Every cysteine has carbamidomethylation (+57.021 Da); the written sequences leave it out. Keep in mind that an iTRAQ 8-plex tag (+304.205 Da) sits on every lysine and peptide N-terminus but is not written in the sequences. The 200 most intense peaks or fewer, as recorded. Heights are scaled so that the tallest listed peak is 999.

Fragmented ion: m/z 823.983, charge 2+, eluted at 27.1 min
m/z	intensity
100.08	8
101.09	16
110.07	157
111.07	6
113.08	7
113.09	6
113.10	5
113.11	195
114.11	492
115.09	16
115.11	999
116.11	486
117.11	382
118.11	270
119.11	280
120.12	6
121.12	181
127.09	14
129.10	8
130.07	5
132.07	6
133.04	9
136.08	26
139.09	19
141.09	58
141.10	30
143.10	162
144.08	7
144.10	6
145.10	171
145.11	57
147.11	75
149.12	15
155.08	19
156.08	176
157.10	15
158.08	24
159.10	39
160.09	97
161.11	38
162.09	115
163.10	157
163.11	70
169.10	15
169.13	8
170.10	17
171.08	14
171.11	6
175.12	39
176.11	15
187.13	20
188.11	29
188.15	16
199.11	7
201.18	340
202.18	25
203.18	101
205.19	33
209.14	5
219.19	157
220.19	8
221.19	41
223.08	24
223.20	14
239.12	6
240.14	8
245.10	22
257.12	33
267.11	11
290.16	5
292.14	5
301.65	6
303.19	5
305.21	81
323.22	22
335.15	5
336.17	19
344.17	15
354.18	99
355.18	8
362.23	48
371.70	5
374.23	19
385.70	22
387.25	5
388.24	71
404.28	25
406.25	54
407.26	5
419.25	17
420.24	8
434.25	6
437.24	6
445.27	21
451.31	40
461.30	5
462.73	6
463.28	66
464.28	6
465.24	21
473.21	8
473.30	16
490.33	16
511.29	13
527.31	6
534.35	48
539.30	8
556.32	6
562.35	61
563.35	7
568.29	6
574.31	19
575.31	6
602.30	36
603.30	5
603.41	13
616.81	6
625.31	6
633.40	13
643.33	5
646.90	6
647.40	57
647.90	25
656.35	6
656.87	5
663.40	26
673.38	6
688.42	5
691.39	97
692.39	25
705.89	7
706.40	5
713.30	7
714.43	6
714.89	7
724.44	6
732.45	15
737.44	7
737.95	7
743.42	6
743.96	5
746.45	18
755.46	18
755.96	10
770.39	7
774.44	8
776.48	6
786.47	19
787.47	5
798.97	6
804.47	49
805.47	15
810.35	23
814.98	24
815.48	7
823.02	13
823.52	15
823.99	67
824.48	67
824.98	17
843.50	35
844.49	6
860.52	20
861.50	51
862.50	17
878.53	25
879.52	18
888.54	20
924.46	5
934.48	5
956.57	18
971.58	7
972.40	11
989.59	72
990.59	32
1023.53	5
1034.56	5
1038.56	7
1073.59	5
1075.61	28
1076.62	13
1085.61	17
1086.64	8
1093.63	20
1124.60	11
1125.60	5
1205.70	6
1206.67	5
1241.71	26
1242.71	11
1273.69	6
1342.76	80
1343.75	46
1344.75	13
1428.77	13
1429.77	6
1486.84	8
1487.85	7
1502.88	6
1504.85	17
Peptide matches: {"TGVELGKPTH": 0.99}
Explained intensity: 58%; Backbone bonds with an ion: 9 of 9; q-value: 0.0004; Measured neutral mass: 1645.951 Da; Order not shown by the fragments: none
Peak identities:
110.07	imm H
111.07	imm H iso1
113.11	reporter
114.11	reporter
115.11	reporter
116.11	reporter
117.11	reporter
118.11	reporter
119.11	reporter
120.12	reporter
121.12	reporter
156.08	y1+
239.12	y2-H2O+
257.12	y2+
305.21	cleaved tag
336.17	y3-H2O+
354.18	y3+
355.18	y3+ iso1
406.25	b1+
407.26	b1+ iso1
445.27	b2-H2O+
463.28	b2+
464.28	b2+ iso1
534.35	a3+
562.35	b3+
563.35	b3+ iso1
603.41	internal LGK
647.40	b7++
647.90	b7++ iso1
663.40	a4+
673.38	b4-H2O+
691.39	b4+
692.39	b4+ iso1
732.45	internal ELGK
737.44	b9-H2O++
746.45	b9++
776.48	a5+
786.47	y4+
787.47	y4+ iso1
804.47	b5+
805.47	b5+ iso1
814.98	p-H2O++
815.48	p-H2O++ iso1
823.99	p++
824.48	p++ iso1
824.98	p++ iso2
843.50	y5+
861.50	b6+
862.50	b6+ iso1
956.57	y6+
1085.61	y7+
1241.71	y9+
1242.71	y9+ iso1

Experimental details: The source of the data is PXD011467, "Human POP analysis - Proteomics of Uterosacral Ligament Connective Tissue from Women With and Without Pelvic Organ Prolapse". Species sampled: Homo sapiens. The study looks for proteins that differ in uterosacral ligament connective tissue between women with pelvic organ prolapse and control women. Tissue from four prolapse patients and four controls was labelled with iTRAQ, and the labelled samples were pooled and analysed together; candidates were checked by western blot. Sample conditions: material: uterosacral ligament connective tissue. Cleavage enzyme: trypsin. The instrument was Q Exactive.